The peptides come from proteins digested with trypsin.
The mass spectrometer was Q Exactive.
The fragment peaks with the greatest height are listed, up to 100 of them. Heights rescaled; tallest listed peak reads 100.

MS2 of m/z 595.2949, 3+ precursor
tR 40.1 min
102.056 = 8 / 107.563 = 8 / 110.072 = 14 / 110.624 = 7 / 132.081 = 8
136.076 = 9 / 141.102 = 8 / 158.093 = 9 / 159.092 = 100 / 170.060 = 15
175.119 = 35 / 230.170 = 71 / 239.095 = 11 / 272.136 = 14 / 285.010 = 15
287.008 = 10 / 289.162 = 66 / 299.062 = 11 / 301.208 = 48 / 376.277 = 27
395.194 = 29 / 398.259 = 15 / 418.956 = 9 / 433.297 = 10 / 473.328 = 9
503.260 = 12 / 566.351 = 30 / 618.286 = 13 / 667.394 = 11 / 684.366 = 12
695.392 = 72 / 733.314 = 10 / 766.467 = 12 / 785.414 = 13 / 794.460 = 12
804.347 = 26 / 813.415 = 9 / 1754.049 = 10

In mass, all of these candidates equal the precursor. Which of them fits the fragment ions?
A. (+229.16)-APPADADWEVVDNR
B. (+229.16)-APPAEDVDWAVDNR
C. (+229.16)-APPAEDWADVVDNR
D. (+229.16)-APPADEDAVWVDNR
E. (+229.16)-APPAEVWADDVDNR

(+229.16)-APPAEVWADDVDNR (E). b and y ions that find a matching peak: 6 for A, 7 for B, 7 for C, 6 for D and 11 for E.

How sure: secure
Interpreted peaks: 159.092: Imm-W, 695.392: b5, 230.170: cleaved tag, 289.162: y2, 301.208: b1, 175.119: y1, 566.351: b4, 395.194: int PPAE, 804.347: y7, 398.259: b2, 272.136: y2-NH3, 618.286: y5, 766.467: a6, 503.260: y4, 794.460: b6, 667.394: a5, 733.314: y6, 158.093: y1-NH3, 102.056: Imm-E